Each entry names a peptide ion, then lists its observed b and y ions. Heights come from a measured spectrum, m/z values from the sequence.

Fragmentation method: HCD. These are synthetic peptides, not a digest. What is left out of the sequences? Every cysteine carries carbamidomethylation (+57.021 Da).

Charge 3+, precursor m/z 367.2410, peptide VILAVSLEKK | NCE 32
147.113	26	y1
213.160	33	b2
275.208	60	y2
326.244	8	b3
352.221	9	y6++
387.740	8	y7++
404.250	25	y3
444.282	13	y8++
517.334	21	y4
604.366	100	y5
703.435	60	y6
774.472	76	y7

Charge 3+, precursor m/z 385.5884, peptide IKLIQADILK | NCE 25
147.113	33	y1
187.144	3	y3++
242.186	22	b2
260.197	30	y2
298.710	7	b5++
355.270	17	b3
373.281	22	y3
391.742	3	b7++
400.747	3	y7++
468.354	7	b4
488.308	39	y4
521.337	100	y9++
559.345	71	y5
596.413	4	b5
687.404	18	y6
782.477	9	b7
800.488	14	y7
895.561	6	b8
913.572	5	y8

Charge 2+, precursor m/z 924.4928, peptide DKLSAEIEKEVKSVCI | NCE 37
132.102	3	y1
244.129	62	b2
292.133	100	y2
357.213	75	b3
391.201	8	y3
444.245	23	b4
515.282	14	b5
606.328	40	y5
644.325	22	b6
705.396	13	y6
729.396	13	b13++
757.409	18	b7
778.930	8	b14++
834.439	10	y7
886.452	30	b8
962.534	10	y8
1014.547	18	b9
1091.577	13	y9
1143.589	17	b10
1242.658	14	b11

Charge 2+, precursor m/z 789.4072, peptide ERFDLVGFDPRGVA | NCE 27
286.151	1	b2
499.299	100	y5
548.246	5	b4
666.838	2	b11++
724.886	4	y13++
744.883	1	b13++
760.399	1	b6
1030.568	3	y10
1079.516	76	b9

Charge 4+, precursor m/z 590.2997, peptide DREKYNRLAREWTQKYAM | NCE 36
150.058	91	y1
201.093	1	b3++
221.095	35	y2
272.135	4	b2
401.178	5	b3
434.906	4	b10+++
477.920	3	b11+++
481.744	8	b7++
538.286	3	b8++
539.946	3	b12+++
556.288	2	y13+++
573.629	6	b13+++
573.804	8	b9++
610.642	4	y14+++
616.315	24	b14+++
640.312	3	y5
651.855	3	b10++
653.340	21	y15+++
659.013	100	b15+++
696.355	5	y16+++
698.856	3	y11++
713.368	24	b16+++
716.376	3	b11++
737.047	18	b17+++
741.360	3	y6
915.459	7	y14++
923.969	5	b14++
979.507	2	y15++

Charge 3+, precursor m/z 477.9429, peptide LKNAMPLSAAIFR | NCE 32
175.119	16	y1
218.139	1	y3++
242.186	2	b2
279.657	2	b5++
322.187	17	y2
328.183	6	b6++
427.266	3	b4
435.271	29	y3
437.761	4	y8++
506.309	52	y4
558.307	23	b5
577.346	32	y5
629.355	2	b12++
655.360	8	b6
659.869	1	y12++
664.378	100	y6
768.444	3	b7
777.462	13	y7
855.476	2	b8
874.515	14	y8

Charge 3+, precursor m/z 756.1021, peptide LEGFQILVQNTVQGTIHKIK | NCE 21
147.113	2	y1
243.134	54	b2
300.155	16	b3
398.756	2	y7++
447.224	10	b4
512.319	2	y9++
525.351	2	y4
575.282	11	b5
619.864	4	y11++
683.894	13	y12++
688.366	14	b6
733.428	29	y13++
789.970	51	y14++
801.451	6	b7
846.512	43	y15++
900.519	4	b8
910.541	43	y16++
924.562	5	y8
984.075	10	y17++
1004.055	5	b18++
1012.586	100	y18++
1077.108	10	y19++

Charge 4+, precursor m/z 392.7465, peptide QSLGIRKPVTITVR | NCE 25
175.119	13	y1
188.121	5	y3++
216.098	1	b2
244.663	4	y4++
274.187	18	y2
294.184	1	b8+++
295.187	1	y5++
375.235	100	y3
393.248	6	y7++
394.928	1	y10+++
398.584	1	b11+++
413.935	25	y11+++
432.266	2	b12+++
440.772	1	b8++
451.629	13	y12+++
480.640	20	y13+++
488.319	32	y4
535.346	5	y9++
540.830	1	b10++
589.367	31	y5
591.888	1	y10++
620.398	15	y11++
655.389	1	b6
676.940	1	y12++
688.435	2	y6
785.488	2	y7
880.536	1	b8

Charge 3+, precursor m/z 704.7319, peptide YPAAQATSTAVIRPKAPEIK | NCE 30
147.113	23	y1
260.197	48	y2
261.123	50	b2
332.160	35	b3
403.198	29	b4
486.292	17	y4
531.256	16	b5
703.341	6	b7
755.951	48	y14++
782.477	12	y7
791.470	89	y15++
855.499	81	y16++
891.018	67	y17++
926.536	100	y18++
975.063	16	y19++
1051.662	7	y9

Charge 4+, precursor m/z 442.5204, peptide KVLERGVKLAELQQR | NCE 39
175.119	68	y1
228.171	4	b2
272.664	2	y4++
303.178	48	y2
313.703	4	b5++
341.255	1	b3
342.214	4	b6++
391.748	10	b7++
431.236	100	y3
455.795	4	b8++
512.337	3	b9++
513.970	2	y13+++
544.320	80	y4
547.856	2	b10++
571.338	4	y10++
612.377	1	b11++
626.398	19	b5
649.389	3	y11++
673.363	48	y5
683.420	44	b6
713.910	2	y12++
744.400	51	y6
770.452	7	y13++
782.488	49	b7
857.484	11	y7
910.583	4	b8

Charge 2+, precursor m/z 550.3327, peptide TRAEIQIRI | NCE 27
132.102	9	y1
258.156	24	b2
350.193	10	b6++
458.236	35	b4
484.785	100	b8++
499.809	18	y8++
529.346	24	y4
571.320	23	b5
642.430	45	y5
699.378	53	b6
771.472	16	y6
812.462	29	b7
842.509	99	y7

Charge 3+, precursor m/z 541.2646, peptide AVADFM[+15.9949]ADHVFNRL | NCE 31
132.102	3	y1
171.113	35	b2
242.150	3	b3
288.203	2	y2
357.177	2	b4
393.224	4	y6++
402.246	5	y3
450.738	2	y7++
486.257	5	y8++
549.314	17	y4
559.774	11	y9++
633.308	27	y10++
648.383	10	y5
690.822	25	y11++
726.340	100	y12++
775.875	2	y13++
785.442	11	y6
900.469	7	y7
971.506	8	y8
1118.541	1	y9